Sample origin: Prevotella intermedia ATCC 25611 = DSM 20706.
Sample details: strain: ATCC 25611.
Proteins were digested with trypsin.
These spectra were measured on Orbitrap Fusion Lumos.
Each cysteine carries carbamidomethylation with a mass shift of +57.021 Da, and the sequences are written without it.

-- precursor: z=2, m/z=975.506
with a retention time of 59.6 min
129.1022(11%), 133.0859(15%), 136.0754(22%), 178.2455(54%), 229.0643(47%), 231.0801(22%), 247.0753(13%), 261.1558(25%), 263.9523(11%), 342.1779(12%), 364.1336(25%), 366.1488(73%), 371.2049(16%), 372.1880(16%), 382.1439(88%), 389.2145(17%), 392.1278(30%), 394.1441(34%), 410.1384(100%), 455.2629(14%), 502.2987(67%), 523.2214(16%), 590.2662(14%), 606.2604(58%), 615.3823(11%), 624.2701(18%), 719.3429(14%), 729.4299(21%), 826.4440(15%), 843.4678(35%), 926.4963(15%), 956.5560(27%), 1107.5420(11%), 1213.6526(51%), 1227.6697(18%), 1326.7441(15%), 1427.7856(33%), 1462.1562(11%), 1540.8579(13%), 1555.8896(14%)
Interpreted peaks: [(410.1384, "b3"), (382.1439, "a3"), (502.2987, "y4"), (606.2604, "b5-H2O"), (1213.6526, "y10"), (229.0643, "b2-H2O"), (843.4678, "y7"), (1427.7856, "y12"), (392.1278, "b3-H2O"), (956.5560, "y8"), (261.1558, "y2"), (136.0754, "immonium Y"), (729.4299, "y6"), (624.2701, "b5"), (389.2145, "y3"), (523.2214, "b4"), (372.1880, "y3-NH3"), (371.2049, "y3-H2O"), (826.4440, "y7-NH3"), (1326.7441, "y11"), (719.3429, "b6-H2O"), (455.2629, "int INNI"), (1540.8579, "y13"), (247.0753, "b2"), (342.1779, "int INN"), (615.3823, "y5"), (129.1022, "y1-H2O"), (1107.5420, "b9")]
Assignment: [Acetyl]-M[Oxidation]GYLTIEQINNILQNK
How sure: 0.80
Competing matches: -
Measured neutral mass: 1948.997 Da